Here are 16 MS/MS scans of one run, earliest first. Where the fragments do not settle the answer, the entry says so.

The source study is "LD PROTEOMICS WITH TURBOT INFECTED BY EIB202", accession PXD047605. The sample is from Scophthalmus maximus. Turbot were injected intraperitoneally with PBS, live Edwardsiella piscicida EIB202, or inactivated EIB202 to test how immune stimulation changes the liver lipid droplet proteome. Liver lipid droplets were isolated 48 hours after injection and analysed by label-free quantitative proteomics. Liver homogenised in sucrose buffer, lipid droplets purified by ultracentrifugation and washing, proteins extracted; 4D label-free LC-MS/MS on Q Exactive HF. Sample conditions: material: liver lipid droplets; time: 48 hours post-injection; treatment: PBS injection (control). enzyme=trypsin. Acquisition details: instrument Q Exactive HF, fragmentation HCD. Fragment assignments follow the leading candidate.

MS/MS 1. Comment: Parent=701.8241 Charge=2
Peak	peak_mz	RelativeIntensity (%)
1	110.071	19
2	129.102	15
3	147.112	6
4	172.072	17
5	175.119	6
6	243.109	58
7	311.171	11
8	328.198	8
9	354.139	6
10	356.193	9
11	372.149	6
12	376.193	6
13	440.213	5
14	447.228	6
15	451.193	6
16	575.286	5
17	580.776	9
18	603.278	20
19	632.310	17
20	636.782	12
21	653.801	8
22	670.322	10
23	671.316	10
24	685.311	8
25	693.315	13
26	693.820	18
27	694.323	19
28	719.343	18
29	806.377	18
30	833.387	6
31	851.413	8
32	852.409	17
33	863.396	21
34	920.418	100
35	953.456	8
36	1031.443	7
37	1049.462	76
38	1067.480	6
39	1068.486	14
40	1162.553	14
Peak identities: {"110.071": "imm(H)", "129.102": "y(1)-H2O+", "147.112": "y(1)+", "354.139": "internal-THD", "451.193": "b(4)+", "693.315": "precursor-NH3++", "693.820": "precursor-NH3++ isotope", "694.323": "precursor-NH3++ 2nd isotope", "851.413": "y(7)+", "1049.462": "y(9)-H2O+", "1067.480": "y(9)+"}
Best candidate: PTHDTPVYGQC[+57.0215]K (confidence 0.75)
Neutral mass: 1401.634 Da

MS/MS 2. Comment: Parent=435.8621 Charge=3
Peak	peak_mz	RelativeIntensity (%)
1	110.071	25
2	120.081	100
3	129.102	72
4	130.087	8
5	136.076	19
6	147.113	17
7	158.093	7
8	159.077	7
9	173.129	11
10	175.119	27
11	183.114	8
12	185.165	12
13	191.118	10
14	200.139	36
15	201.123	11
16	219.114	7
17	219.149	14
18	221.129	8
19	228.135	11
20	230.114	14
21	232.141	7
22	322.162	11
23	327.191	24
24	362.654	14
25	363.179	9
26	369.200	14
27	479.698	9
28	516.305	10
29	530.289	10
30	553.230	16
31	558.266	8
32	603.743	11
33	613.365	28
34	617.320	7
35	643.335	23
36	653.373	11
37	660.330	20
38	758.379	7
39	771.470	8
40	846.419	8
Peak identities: {"110.071": "imm(H)", "120.081": "imm(F)", "158.093": "y(1)-NH3+", "173.129": "a(2)+", "175.119": "y(1)+", "183.114": "b(2)-H2O+", "201.123": "b(2)+", "230.114": "y(4)-NH3++", "479.698": "y(8)++", "553.230": "y(9)++"}
Best candidate: VTFDDHDSVDR (confidence 0.80)
Neutral mass: 1304.564 Da

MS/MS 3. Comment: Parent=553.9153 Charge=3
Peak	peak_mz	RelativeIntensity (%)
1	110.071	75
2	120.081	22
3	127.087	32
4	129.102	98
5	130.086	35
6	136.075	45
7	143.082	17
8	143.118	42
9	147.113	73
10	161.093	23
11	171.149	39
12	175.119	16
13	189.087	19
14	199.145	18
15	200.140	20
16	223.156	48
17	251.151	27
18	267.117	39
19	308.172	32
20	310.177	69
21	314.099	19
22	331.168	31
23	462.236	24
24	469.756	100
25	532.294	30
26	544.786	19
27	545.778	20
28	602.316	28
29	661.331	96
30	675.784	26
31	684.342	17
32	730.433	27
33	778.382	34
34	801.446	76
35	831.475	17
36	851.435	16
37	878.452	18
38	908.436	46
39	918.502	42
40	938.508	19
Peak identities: {"110.071": "imm(H)", "120.081": "imm(F)", "129.102": "y(1)-H2O+", "130.086": "y(1)-NH3+", "136.075": "imm(Y)", "147.113": "y(1)+", "223.156": "a(2)+", "251.151": "b(2)+", "308.172": "b(3)+", "310.177": "y(2)+", "675.784": "b(12)++"}
Best candidate: HIGYDN[+0.9840]SDKGFDYK (confidence 0.60)
Neutral mass: 1658.724 Da

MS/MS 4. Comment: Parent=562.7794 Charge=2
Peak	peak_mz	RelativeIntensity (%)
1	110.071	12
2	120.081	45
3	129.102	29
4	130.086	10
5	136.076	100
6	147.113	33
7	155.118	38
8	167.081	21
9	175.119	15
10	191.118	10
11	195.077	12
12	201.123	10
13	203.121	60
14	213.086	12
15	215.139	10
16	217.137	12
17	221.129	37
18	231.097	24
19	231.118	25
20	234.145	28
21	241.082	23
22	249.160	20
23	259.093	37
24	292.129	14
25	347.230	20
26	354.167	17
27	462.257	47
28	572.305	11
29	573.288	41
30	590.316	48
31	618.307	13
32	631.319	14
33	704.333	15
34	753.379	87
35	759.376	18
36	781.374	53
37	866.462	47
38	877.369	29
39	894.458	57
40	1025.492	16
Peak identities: {"129.102": "y(1)-H2O+", "130.086": "y(1)-NH3+", "136.076": "imm(Y)", "147.113": "y(1)+", "201.123": "internal-LS", "231.097": "a(2)+", "234.145": "y(2)+", "241.082": "b(2)-H2O+", "259.093": "b(2)+", "292.129": "internal-YQ", "347.230": "y(3)+", "354.167": "b(3)-H2O+", "462.257": "y(4)+", "572.305": "y(5)-H2O+", "573.288": "y(5)-NH3+", "590.316": "y(5)+", "753.379": "y(6)+", "866.462": "y(7)+"}
Best candidate: EELYQN[+0.9840]LSK (confidence 0.99)
Mods: deamidation on N6
Molecular formula: C49H77N11O19
Precursor error: +4.0 ppm
Matched intensity: 53%
Cleavages seen: 7 of 8
Neutral mass: 1123.544 Da

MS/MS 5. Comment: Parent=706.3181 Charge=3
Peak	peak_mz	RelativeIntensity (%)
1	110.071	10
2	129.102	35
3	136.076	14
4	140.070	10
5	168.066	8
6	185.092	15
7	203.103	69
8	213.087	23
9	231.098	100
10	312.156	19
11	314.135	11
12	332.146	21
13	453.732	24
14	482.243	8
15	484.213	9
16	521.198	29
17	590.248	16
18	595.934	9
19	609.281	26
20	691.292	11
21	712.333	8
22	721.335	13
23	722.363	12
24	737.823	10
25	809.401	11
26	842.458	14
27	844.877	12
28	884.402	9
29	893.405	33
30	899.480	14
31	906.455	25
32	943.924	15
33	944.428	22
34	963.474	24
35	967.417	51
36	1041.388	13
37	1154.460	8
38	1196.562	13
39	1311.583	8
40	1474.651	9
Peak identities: {"110.071": "imm(H)", "453.732": "y(8)++", "482.243": "y(9)++", "521.198": "b(9)++", "609.281": "y(5)+", "722.363": "y(6)+", "809.401": "y(7)+", "842.458": "y(8)-CH4SO+", "899.480": "y(9)-CH4SO+", "906.455": "y(8)+", "963.474": "y(9)+", "1041.388": "b(9)+", "1154.460": "b(10)+"}
Best candidate: HHQM[+31.9898]EMTGGLGPSIGMVM[+15.9949]R (confidence 0.15); alternatively HHQM[+31.9898]EMTGGLGPSIGM[+15.9949]VMR (confidence 0.10); alternatively HHQMEM[+31.9898]TGGLGPSIGM[+15.9949]VMR (confidence 0.10)
The doubt is over which residue is modified.
Neutral mass: 2115.932 Da

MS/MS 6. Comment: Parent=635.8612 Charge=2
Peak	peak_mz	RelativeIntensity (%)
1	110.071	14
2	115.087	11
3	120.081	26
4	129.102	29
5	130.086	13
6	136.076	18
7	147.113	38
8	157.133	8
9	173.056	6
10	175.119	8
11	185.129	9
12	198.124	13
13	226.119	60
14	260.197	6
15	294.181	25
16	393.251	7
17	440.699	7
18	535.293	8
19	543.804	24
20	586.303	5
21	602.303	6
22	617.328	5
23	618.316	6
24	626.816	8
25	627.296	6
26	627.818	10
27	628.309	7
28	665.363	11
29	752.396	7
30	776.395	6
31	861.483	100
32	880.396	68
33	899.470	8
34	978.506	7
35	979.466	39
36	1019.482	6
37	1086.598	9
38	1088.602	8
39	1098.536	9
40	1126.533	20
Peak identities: {"129.102": "y(1)-H2O+", "130.086": "y(1)-NH3+", "136.076": "imm(Y)", "147.113": "y(1)+", "157.133": "a(2)+", "185.129": "b(2)+", "535.293": "y(11)-NH3++", "543.804": "y(11)++", "665.363": "y(7)+", "861.483": "y(9)+", "1086.598": "y(11)+"}
Best candidate: IAPQPVGYAAGVK (confidence 0.75)
Neutral mass: 1269.708 Da

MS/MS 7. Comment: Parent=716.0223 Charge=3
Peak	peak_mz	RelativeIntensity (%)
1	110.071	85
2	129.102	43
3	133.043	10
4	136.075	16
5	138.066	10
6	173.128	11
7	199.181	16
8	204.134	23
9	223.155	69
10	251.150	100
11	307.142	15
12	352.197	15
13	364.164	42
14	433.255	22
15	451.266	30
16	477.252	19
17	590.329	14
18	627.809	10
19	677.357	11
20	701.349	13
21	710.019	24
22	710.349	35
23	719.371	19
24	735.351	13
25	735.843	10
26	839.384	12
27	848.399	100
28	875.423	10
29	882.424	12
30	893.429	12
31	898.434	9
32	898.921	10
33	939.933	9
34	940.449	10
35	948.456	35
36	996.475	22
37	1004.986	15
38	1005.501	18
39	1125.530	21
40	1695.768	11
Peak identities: no ion series assigned
Best candidate: unassigned
Neutral mass: 2145.045 Da

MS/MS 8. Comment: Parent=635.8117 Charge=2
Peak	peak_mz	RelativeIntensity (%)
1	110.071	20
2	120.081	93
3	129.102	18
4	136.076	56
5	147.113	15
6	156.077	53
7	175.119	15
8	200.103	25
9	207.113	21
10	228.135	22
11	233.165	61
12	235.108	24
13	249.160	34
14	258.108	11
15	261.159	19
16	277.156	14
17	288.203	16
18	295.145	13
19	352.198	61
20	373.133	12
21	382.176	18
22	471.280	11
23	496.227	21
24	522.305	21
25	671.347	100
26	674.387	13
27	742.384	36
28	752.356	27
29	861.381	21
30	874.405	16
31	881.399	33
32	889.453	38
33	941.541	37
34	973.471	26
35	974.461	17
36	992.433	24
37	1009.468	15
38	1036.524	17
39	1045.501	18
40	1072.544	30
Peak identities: {"120.081": "imm(F)", "136.076": "imm(Y)", "175.119": "y(1)+", "200.103": "internal-GAA", "207.113": "a(2)+", "235.108": "b(2)+", "382.176": "b(3)+", "671.347": "y(7)+", "742.384": "y(8)+", "889.453": "y(9)+", "1036.524": "y(10)+"}
Best candidate: AYFFAPGAAAER (confidence 0.85)
Mods: none
Molecular formula: C60H83N15O16
Precursor error: -4.2 ppm
Matched intensity: 39%
Cleavages seen: 5 of 11
Neutral mass: 1269.609 Da
Peptide ends: one end was not made by the enzyme

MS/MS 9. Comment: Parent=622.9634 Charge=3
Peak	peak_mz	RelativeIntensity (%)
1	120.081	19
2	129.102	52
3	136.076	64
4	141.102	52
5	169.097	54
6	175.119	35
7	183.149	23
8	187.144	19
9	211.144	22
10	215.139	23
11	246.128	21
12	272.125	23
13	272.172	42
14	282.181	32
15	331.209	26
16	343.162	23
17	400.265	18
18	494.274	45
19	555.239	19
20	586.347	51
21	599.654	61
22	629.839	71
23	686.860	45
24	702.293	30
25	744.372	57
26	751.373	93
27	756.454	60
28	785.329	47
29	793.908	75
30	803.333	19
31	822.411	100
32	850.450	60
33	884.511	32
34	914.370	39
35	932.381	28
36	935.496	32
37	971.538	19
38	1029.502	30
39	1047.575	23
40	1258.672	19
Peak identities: {"129.102": "a(1)+", "136.076": "imm(Y)", "175.119": "y(1)+", "272.125": "b(2)+", "331.209": "y(3)+", "343.162": "b(3)+", "494.274": "y(4)+", "555.239": "b(5)-H2O+", "702.293": "b(6)+", "751.373": "y(6)+", "785.329": "b(7)-H2O+", "803.333": "b(7)+", "822.411": "y(7)+", "914.370": "b(8)-H2O+", "932.381": "b(8)+", "935.496": "y(8)+"}
Best candidate: [+57.0215]-VDATEETELAQEYGVR (confidence 0.65); alternatively VD[+57.0215]ATEETELAQEYGVR (confidence 0.05)
The doubt is over which residue is modified.
Neutral mass: 1865.868 Da

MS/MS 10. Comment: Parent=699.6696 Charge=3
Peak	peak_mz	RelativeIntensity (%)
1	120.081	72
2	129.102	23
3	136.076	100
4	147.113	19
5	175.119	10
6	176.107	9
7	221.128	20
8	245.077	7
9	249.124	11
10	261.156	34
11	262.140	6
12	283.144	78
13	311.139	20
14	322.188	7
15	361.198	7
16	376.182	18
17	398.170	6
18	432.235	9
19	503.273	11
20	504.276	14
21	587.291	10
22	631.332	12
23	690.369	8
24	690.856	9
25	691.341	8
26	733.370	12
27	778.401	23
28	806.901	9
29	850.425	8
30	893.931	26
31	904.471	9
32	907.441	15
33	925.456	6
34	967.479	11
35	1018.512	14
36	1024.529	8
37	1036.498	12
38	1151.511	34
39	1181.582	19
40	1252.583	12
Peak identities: {"120.081": "imm(F)", "129.102": "y(1)-H2O+", "136.076": "imm(Y)", "147.113": "y(1)+", "261.156": "y(2)+", "283.144": "a(2)+", "311.139": "b(2)+", "376.182": "y(3)+", "398.170": "b(3)+", "504.276": "y(4)+", "733.370": "y(13)++", "806.901": "y(14)++", "850.425": "y(15)++", "893.931": "y(16)++", "904.471": "y(8)+", "1018.512": "y(9)+", "1181.582": "y(10)+"}
Best candidate: YFSSFGNLYNSEAIKN[+0.9840]NK (confidence 0.55); alternatively YFSSFGNLYNSEAIKNN[+0.9840]K (confidence 0.45)
The doubt is over which residue is modified.
Neutral mass: 2095.987 Da

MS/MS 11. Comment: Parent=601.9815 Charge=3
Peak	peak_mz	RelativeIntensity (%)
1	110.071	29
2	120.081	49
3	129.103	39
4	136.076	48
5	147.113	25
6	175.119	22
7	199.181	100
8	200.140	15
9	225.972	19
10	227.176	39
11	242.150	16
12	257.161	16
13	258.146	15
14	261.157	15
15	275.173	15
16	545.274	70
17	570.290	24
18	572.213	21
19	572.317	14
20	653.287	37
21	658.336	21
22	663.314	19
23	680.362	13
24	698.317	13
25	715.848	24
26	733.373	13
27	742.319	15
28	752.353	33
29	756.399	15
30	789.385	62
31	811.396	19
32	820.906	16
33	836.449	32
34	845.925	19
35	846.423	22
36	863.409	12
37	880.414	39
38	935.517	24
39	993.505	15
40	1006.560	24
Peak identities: {"110.071": "imm(H)", "120.081": "imm(F)", "129.103": "y(1)-H2O+", "136.076": "imm(Y)", "147.113": "y(1)+", "199.181": "a(2)+", "227.176": "b(2)+", "242.150": "internal-IQ", "257.161": "y(2)-H2O+", "258.146": "y(2)-NH3+", "275.173": "y(2)+", "572.317": "y(10)++", "658.336": "y(12)++", "680.362": "y(5)+", "715.848": "y(13)++", "789.385": "y(14)++", "820.906": "b(15)-NH3++", "836.449": "y(7)+", "845.925": "y(15)++", "846.423": "y(15)++ isotope", "935.517": "y(8)+", "1006.560": "y(9)+"}
Best candidate: ILFDGN[+0.9840]HAVGVEYIQK (confidence 0.95)
Mods: deamidation on N6
Molecular formula: C83H126N20O25
Precursor error: +1.3 ppm
Matched intensity: 61%
Cleavages seen: 11 of 15
Neutral mass: 1802.923 Da

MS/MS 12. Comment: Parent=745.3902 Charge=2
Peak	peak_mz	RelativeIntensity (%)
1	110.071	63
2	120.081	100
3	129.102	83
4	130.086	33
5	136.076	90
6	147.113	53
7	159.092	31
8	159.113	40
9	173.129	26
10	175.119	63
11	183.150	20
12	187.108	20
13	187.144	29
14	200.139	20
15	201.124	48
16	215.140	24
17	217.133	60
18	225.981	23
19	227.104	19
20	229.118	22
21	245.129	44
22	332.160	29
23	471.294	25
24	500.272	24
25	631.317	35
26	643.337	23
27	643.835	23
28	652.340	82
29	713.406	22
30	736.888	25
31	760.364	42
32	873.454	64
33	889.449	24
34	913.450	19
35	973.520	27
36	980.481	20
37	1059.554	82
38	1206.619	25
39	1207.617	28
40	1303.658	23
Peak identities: {"120.081": "imm(F)", "129.102": "y(1)-H2O+", "130.086": "y(1)-NH3+", "147.113": "y(1)+", "159.113": "a(2)+", "187.108": "b(2)+", "217.133": "internal-PF-CO", "245.129": "internal-PF", "332.160": "internal-PFS", "471.294": "y(4)+", "631.317": "y(5)+", "643.337": "y(11)-H2O++", "643.835": "y(11)-NH3++", "652.340": "y(11)++", "736.888": "precursor-NH3++", "760.364": "y(6)+", "873.454": "y(7)+", "1059.554": "y(9)+", "1206.619": "y(10)+", "1207.617": "y(10)+ isotope", "1303.658": "y(11)+"}
Best candidate: SVPFSVLEC[+57.0215]PNIK (confidence 0.99)
Mods: carbamidomethylation on C9
Molecular formula: C67H108N16O20S
Precursor error: +0.8 ppm
Matched intensity: 60%
Cleavages seen: 8 of 12
Neutral mass: 1488.766 Da
Peptide ends: one end was not made by the enzyme

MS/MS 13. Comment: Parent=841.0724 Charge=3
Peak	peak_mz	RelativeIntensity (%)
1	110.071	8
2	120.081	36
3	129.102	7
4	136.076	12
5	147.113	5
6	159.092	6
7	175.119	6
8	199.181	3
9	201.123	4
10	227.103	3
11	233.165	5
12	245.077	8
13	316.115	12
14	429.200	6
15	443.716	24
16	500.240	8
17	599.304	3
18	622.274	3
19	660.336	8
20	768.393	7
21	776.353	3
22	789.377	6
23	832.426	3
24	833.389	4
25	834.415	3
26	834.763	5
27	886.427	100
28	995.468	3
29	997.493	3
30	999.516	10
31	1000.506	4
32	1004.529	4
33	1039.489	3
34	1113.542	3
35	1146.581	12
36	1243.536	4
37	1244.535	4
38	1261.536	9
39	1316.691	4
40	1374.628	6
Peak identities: {"120.081": "imm(F)", "175.119": "y(1)+", "227.103": "internal-PE", "245.077": "b(2)+", "316.115": "b(3)+", "429.200": "b(4)+", "443.716": "y(7)++", "500.240": "b(5)+", "599.304": "b(6)+", "660.336": "y(5)+", "789.377": "y(6)+", "886.427": "y(7)+", "999.516": "y(8)+", "1146.581": "y(9)+", "1243.536": "b(12)-H2O+", "1244.535": "b(12)-H2O+ isotope", "1261.536": "b(12)+", "1316.691": "y(11)+", "1374.628": "b(13)+"}
Best candidate: DEALAVM[+15.9949]DQNTGLFIPEEENLR via the M+1 peak (confidence 0.99)
Mods: oxidation on M7
Molecular formula: C107H170N28O40S
Matched intensity: 73%
Cleavages seen: 13 of 21
Taxon: Scophthalmus maximus
Neutral mass: 2520.195 Da (M+1 peak)

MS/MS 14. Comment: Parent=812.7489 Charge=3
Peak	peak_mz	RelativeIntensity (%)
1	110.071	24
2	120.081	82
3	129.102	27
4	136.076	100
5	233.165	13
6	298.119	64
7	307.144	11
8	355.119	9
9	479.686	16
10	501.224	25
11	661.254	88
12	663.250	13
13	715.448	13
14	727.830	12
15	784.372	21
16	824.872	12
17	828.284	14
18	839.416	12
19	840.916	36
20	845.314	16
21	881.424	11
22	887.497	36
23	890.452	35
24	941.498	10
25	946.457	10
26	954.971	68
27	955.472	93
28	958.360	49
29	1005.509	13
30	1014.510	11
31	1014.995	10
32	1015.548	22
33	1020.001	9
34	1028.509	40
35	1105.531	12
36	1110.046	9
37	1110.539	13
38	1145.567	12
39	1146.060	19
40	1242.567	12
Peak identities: {"120.081": "imm(F)", "715.448": "y(7)+", "887.497": "y(9)+", "1015.548": "y(10)+"}
Best candidate: N[+0.9840]SDM[+15.9949]FWKPTIAIQGDAGSLLVR (confidence 0.30); alternatively NSDM[+15.9949]FWKPTIAIQGDAGSLLVR via the M+1 peak (confidence 0.30)
Deamidation and a 13C precursor both add about 1 Da.
Neutral mass: 2435.225 Da

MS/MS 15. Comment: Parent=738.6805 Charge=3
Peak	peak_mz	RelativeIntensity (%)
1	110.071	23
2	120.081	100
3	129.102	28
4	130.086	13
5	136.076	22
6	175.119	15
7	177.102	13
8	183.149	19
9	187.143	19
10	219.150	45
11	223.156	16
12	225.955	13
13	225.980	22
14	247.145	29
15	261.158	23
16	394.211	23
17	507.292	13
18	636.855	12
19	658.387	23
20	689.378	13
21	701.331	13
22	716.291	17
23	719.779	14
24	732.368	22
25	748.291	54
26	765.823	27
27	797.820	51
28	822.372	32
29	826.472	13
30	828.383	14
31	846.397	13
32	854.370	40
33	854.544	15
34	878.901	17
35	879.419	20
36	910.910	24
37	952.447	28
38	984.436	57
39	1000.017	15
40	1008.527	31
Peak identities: {"120.081": "imm(F)", "136.076": "imm(Y)", "175.119": "y(1)+", "219.150": "a(2)+", "247.145": "b(2)+", "261.158": "internal-FI", "394.211": "b(3)+", "507.292": "b(4)+", "716.291": "y(14)-CH4SO++", "719.779": "y(13)++", "748.291": "y(14)++", "765.823": "y(15)-CH4SO++", "797.820": "y(15)++", "822.372": "y(16)-CH4SO++", "854.370": "y(16)++", "910.910": "y(17)++", "952.447": "y(18)-CH4SO++", "984.436": "y(18)++"}
Best candidate: FVFILVGPSQSGM[+15.9949]DYSESGR and a sodium ion in place of a proton (+21.982 Da), position not fixed by the fragments (confidence 0.40)
Neutral mass: 2213.020 Da

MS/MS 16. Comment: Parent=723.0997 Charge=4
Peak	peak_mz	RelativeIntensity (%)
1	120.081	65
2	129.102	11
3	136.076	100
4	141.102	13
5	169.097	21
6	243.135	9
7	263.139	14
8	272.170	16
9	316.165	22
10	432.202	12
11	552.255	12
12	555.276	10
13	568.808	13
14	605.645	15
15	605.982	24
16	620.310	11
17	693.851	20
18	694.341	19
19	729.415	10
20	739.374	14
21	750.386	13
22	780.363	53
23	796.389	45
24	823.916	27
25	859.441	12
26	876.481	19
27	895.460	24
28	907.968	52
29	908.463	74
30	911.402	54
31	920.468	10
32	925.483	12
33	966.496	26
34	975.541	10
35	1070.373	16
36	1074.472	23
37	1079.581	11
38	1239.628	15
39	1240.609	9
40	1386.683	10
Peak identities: {"120.081": "imm(F)", "136.076": "imm(Y)", "141.102": "internal-PA-CO", "169.097": "internal-PA", "272.170": "y(2)+", "316.165": "internal-PAF", "432.202": "y(3)+", "552.255": "b(5)+", "605.645": "y(16)+++", "605.982": "y(16)+++ isotope", "620.310": "y(11)++", "693.851": "y(12)++", "739.374": "y(6)+", "750.386": "y(13)++", "780.363": "b(7)+", "796.389": "y(7)+", "823.916": "y(14)++", "859.441": "y(15)++", "895.460": "y(8)+", "907.968": "y(16)++", "908.463": "y(16)++ isotope", "911.402": "b(8)+", "966.496": "y(9)+", "1074.472": "b(9)+", "1079.581": "y(10)+", "1239.628": "y(11)+", "1386.683": "y(12)+"}
Best candidate: AHQNTVEMYPAFLFC[+57.0215]LAVGGLHC[+57.0215]PR via the M+1 peak (confidence 0.99)
Mods: carbamidomethylation on C15 and carbamidomethylation on C23
Molecular formula: C129H194N36O34S3
Matched intensity: 83%
Cleavages seen: 16 of 24
Neutral mass: 2888.370 Da (M+1 peak)